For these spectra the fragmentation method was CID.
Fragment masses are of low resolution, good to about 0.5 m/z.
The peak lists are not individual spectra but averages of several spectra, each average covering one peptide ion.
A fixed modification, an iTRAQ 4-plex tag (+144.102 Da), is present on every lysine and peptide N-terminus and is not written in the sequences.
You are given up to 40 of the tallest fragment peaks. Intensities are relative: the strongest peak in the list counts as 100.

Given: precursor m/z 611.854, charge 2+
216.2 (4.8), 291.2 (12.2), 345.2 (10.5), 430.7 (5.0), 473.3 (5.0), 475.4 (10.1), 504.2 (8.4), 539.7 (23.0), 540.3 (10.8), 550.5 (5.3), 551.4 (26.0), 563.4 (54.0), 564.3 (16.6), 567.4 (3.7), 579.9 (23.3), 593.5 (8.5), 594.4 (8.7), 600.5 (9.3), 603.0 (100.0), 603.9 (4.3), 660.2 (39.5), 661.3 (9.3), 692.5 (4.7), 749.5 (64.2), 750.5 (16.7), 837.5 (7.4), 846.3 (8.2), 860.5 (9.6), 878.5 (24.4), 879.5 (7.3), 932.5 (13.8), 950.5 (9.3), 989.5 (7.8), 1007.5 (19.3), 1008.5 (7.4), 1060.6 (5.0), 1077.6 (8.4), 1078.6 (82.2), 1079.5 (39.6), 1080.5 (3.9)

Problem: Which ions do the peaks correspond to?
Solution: y1 = 291.2; y2 = 563.4; y3 = 692.5; y4 = 749.5; y5 = 878.5; y6 = 1007.5; y6²⁺ = 504.2; b1 = 216.2; b2 = 345.2; b5 = 660.2; b6 = 932.5; y5-H2O = 860.5; y5-H2O²⁺ = 430.7; y6-H2O = 989.5; parent-H2O²⁺ = 603.0; y2+i = 564.3; b5+i = 661.3; y4+i = 750.5; y5+i = 879.5; y6+i = 1008.5

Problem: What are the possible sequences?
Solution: AEEGEKK (0.99)